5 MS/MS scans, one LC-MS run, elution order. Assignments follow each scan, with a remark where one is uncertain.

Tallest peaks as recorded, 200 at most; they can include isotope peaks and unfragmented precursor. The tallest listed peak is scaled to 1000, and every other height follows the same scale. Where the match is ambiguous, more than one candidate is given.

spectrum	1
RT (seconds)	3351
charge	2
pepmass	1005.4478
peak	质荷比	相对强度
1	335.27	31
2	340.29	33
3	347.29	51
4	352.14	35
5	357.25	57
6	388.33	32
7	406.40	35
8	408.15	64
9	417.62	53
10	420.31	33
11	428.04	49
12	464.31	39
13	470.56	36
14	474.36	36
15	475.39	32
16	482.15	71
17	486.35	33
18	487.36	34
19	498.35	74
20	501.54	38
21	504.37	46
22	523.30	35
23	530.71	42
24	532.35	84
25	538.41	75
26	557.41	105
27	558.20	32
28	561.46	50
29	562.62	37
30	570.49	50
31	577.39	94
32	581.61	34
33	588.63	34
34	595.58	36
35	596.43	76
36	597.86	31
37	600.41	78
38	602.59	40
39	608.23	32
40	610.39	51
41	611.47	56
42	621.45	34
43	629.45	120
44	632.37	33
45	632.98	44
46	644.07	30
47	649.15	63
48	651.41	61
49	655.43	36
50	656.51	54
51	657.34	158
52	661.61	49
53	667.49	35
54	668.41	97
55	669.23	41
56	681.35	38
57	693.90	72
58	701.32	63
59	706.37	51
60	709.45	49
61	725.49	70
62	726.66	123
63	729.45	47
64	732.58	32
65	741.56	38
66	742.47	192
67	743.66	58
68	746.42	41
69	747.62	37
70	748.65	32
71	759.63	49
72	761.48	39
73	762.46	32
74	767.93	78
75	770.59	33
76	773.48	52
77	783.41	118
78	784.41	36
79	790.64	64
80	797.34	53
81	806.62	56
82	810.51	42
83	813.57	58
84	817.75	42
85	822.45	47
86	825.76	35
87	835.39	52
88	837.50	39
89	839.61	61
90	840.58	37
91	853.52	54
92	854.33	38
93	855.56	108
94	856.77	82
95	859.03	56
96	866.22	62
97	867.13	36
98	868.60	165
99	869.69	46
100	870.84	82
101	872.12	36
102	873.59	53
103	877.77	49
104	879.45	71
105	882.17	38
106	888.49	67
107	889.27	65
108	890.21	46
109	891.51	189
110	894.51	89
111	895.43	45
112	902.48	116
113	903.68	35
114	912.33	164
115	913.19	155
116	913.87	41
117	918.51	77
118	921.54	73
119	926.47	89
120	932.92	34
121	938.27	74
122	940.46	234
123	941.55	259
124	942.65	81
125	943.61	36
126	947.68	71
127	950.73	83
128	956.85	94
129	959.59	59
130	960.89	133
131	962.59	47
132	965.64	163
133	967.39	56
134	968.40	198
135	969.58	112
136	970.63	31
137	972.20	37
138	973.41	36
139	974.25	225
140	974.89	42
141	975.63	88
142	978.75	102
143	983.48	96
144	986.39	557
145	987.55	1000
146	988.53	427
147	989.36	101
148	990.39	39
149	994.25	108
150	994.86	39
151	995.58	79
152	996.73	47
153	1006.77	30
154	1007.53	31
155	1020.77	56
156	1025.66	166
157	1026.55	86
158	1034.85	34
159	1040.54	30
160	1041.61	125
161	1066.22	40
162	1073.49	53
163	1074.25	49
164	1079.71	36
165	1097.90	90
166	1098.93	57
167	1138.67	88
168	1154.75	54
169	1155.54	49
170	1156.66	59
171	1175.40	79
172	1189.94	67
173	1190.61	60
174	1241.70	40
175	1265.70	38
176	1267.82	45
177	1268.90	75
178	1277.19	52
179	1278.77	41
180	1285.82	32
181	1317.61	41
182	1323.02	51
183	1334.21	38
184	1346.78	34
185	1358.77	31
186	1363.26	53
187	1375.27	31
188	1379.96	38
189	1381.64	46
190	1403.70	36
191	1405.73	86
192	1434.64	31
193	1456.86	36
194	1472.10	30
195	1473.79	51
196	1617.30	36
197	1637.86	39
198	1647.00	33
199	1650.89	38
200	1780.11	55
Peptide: AGSSGN[+0.9840]SCITYQPSVSGEHK, 0.25
Matched peaks: 557.41 is y5; 879.45 is b10; 941.55 is y18^2; 968.40 is y9; 969.58 is y9 13C

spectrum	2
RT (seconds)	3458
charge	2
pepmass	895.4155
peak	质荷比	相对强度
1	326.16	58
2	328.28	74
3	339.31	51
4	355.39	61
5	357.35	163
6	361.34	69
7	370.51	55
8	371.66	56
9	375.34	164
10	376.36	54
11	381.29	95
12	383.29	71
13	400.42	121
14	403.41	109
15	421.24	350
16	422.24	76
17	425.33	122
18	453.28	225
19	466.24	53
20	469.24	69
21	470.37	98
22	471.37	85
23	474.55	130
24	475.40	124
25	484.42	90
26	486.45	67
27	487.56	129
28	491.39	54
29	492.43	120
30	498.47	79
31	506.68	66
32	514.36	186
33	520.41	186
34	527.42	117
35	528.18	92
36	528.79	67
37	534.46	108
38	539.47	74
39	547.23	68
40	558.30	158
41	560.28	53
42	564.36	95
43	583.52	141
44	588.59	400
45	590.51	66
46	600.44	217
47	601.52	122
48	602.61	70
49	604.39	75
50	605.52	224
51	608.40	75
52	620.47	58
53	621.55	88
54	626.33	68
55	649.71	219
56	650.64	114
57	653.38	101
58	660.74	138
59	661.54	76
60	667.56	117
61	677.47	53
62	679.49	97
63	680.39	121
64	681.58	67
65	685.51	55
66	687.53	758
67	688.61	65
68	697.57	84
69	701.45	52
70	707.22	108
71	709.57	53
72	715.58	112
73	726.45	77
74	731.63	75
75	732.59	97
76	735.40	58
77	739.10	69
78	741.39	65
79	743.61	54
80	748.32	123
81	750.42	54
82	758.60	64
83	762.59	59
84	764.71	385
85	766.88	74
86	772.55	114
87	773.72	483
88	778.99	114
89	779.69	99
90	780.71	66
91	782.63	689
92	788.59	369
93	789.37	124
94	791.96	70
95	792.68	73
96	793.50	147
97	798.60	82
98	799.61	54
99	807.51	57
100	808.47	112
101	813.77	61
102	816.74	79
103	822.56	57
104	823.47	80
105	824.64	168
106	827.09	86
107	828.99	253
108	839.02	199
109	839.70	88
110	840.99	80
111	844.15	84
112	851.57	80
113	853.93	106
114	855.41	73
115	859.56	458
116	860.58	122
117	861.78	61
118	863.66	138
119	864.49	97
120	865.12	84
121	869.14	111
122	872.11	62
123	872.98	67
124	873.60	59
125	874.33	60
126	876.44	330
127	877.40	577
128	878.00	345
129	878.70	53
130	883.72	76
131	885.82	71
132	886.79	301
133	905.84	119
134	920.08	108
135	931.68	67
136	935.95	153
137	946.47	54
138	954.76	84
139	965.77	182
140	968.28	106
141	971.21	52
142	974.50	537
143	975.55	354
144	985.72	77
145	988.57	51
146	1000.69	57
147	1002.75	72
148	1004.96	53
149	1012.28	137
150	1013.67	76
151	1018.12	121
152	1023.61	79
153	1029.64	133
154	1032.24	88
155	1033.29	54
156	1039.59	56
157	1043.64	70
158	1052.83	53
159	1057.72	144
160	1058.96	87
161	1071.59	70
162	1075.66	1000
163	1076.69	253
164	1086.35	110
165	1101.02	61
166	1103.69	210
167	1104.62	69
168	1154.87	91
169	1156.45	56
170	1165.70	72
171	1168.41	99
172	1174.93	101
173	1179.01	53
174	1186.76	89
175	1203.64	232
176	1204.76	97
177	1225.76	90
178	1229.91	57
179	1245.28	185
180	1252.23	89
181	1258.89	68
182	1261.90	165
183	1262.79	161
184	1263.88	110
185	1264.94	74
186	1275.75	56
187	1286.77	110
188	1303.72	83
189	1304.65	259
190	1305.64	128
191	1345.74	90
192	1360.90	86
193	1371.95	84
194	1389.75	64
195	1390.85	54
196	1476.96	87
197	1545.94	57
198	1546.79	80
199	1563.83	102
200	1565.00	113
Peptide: not identified

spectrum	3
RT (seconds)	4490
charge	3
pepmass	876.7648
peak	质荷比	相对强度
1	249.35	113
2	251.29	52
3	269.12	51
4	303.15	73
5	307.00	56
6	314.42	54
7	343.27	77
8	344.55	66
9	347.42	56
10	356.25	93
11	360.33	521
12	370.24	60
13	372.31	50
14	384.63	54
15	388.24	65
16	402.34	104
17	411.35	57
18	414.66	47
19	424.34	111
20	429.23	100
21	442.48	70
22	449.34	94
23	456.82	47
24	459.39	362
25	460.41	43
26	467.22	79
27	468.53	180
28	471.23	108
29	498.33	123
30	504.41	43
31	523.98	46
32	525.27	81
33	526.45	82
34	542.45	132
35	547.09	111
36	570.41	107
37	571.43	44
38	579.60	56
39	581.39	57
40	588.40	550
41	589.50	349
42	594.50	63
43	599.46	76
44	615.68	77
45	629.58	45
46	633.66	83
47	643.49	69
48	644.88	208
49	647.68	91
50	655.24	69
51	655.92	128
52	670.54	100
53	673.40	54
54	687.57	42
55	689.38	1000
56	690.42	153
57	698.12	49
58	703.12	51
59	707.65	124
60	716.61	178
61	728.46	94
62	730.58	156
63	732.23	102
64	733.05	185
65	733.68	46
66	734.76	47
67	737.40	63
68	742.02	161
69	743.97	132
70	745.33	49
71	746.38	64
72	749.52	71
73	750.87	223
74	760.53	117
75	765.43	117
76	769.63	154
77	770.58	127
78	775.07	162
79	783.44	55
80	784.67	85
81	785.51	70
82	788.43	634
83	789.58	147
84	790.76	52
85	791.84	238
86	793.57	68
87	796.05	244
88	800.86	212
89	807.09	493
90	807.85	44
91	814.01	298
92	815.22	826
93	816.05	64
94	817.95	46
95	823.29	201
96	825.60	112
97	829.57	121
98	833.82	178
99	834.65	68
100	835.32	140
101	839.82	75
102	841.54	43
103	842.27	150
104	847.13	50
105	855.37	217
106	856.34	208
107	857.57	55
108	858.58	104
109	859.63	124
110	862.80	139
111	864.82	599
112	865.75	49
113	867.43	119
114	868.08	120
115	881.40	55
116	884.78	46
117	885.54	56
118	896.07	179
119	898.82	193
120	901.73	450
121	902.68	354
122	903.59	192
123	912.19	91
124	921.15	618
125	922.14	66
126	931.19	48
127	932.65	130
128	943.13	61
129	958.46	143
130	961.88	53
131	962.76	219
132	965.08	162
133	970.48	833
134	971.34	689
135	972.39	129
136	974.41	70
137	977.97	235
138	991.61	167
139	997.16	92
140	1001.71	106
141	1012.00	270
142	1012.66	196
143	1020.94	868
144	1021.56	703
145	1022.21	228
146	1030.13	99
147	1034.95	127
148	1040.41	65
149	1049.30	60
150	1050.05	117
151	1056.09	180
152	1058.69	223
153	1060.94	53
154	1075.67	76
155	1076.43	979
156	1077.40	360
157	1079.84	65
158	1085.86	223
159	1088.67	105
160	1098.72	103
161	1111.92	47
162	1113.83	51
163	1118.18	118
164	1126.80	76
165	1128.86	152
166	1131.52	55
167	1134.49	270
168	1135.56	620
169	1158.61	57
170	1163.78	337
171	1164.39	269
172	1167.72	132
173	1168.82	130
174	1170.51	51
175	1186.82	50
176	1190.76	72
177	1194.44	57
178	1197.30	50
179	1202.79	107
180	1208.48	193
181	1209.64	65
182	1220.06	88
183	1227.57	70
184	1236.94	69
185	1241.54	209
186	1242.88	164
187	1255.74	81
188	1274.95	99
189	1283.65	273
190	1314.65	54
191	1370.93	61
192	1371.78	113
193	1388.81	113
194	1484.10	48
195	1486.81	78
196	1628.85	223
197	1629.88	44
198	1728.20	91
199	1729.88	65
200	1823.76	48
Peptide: GALN[Deamidated]GQGALNSQEEEEVIVTEVGQR, 0.75
Matched peaks: 303.15 is y2; 343.27 is y3-17; 360.33 is y3; 459.39 is y4; 460.41 is y4 13C; 525.27 is b6-17; 542.45 is b6; 570.41 is y5-18; 571.43 is y5-18 13C; 581.39 is b7-18; 588.40 is y5; 599.46 is b7; 670.54 is b8; 689.38 is y6; 690.42 is y6 13C; 765.43 is b9-18; 783.44 is b9; 788.43 is y7; 789.58 is y7 13C; 815.22 is b16^2; 823.29 is y14^2; 864.82 is b17^2; 901.73 is y8; 912.19 is b18-18^2; 921.15 is b18^2; 970.48 is b19^2; 1020.94 is b20^2; 1085.86 is b21^2; 1163.78 is b23^2; 1628.85 is b16; 1629.88 is b16 13C

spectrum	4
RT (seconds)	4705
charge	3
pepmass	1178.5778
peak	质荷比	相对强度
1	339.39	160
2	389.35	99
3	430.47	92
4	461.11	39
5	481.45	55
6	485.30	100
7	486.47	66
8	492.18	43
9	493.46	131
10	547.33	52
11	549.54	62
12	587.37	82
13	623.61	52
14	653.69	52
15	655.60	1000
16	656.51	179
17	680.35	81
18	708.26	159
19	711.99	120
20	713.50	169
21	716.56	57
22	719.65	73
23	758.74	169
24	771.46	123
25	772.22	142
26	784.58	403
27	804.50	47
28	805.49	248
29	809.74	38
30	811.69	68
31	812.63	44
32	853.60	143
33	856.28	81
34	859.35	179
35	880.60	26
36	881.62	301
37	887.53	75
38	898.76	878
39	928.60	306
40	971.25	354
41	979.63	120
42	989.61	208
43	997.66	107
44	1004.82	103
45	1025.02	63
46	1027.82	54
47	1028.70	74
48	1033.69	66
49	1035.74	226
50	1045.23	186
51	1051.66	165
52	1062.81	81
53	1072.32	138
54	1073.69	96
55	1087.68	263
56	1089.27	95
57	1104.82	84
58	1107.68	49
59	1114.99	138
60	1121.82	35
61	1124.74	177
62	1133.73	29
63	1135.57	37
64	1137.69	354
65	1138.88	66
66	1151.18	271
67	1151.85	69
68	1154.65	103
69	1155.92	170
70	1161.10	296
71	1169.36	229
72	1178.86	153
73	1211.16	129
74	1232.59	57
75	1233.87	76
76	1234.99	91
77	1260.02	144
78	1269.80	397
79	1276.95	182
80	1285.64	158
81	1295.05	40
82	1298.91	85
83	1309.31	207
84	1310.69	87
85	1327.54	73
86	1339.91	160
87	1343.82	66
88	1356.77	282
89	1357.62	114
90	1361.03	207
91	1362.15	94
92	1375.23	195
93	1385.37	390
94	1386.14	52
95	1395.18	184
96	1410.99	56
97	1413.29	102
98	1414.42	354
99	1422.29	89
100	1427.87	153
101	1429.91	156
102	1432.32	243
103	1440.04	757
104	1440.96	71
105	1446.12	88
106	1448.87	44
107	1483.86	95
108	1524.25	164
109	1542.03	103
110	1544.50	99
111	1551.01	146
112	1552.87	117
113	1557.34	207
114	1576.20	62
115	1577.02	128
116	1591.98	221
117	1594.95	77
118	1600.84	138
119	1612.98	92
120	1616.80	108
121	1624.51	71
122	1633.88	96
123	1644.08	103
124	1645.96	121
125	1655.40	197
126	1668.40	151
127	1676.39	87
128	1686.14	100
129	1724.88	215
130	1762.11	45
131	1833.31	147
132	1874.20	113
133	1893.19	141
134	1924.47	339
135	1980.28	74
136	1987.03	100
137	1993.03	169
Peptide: KPPVPLDWAEVQSQGEETNASDQQNEPQLGLK via the M+1 peak, 0.50; or KPPVPLDWAEVQSQ[Deamidated]GEETNASDQQNEPQLGLK, 0.25; or KPPVPLDWAEVQ[Deamidated]SQGEETNASDQQNEPQLGLK, 0.05
Protein: SUMO-activating enzyme subunit 2 (UBA2, Q9UBT2) | Protein positions: 277-308
Matched peaks under the best match: 430.47 is y4; 655.60 is y6; 656.51 is y6 13C; 719.65 is a7; 784.58 is y7; 880.60 is y8-18; 881.62 is b16^2; 898.76 is y8; 979.63 is y18^2; 1004.82 is b9; 1089.27 is b20^2; 1133.73 is b10; 1137.69 is y10-17; 1138.88 is y10-17 13C; 1151.18 is y21^2; 1154.65 is y10; 1269.80 is y11; 1309.31 is b24-18^2; 1343.82 is b12-17; 1356.77 is y12; 1357.62 is y12 13C; 1375.23 is b25^2; 1427.87 is y13; 1429.91 is b13-18; 1440.04 is b26^2; 1542.03 is y14; 1762.11 is b16

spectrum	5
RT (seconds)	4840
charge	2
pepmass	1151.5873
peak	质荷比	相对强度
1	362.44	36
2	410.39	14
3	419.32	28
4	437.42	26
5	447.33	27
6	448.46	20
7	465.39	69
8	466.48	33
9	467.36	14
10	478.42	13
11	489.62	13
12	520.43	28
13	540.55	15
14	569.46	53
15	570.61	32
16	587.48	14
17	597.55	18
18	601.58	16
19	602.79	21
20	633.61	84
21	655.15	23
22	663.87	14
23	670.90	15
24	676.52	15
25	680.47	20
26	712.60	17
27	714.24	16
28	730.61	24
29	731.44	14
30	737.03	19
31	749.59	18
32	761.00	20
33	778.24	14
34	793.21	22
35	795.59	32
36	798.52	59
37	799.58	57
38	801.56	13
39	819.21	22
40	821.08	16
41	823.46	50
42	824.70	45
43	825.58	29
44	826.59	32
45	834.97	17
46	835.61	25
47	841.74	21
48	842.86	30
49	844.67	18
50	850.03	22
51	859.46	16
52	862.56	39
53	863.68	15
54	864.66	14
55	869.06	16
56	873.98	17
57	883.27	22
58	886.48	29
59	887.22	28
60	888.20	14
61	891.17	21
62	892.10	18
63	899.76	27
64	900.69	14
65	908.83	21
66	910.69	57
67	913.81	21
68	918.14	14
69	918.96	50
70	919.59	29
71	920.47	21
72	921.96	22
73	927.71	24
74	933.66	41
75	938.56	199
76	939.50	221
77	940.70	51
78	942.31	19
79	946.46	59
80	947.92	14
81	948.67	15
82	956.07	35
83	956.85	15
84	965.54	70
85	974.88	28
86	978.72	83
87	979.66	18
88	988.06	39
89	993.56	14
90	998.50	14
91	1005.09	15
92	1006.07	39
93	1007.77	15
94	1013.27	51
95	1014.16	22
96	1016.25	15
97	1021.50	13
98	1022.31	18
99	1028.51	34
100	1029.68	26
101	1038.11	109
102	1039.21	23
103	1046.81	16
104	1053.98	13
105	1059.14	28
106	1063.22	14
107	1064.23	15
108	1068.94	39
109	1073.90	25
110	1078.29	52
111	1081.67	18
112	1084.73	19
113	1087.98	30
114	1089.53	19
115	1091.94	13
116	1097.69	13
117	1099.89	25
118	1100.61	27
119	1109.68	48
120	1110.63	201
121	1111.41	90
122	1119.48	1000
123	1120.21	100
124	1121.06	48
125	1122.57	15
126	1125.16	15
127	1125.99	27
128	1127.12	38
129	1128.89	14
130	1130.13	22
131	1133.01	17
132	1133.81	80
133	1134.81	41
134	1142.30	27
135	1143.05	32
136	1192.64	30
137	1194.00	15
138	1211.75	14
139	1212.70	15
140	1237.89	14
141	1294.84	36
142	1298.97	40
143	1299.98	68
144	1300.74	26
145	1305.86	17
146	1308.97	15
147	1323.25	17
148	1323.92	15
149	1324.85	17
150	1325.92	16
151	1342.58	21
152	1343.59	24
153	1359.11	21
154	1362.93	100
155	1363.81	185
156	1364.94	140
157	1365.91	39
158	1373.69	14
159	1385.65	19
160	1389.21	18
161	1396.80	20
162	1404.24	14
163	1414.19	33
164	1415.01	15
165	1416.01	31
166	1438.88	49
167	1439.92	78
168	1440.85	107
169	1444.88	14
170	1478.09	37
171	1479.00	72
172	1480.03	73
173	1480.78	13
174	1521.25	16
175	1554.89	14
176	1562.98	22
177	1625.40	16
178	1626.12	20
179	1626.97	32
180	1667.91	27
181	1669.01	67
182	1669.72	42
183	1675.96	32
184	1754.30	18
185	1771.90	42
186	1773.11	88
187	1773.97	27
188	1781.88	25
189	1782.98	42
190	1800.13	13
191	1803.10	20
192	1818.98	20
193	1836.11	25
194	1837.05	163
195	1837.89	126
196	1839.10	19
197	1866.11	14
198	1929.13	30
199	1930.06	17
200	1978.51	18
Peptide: unassigned

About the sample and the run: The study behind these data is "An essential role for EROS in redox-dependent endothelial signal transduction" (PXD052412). Sample species: Homo sapiens. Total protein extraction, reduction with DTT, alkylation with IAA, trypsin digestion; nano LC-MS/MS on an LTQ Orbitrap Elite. Sample details: strain: HUVEC; material: cells. The peptides come from proteins digested with trypsin. The peptide ions were fragmented by CID; the mass spectrometer was LTQ Orbitrap Elite. Expect fragment mass errors of up to 0.5 m/z.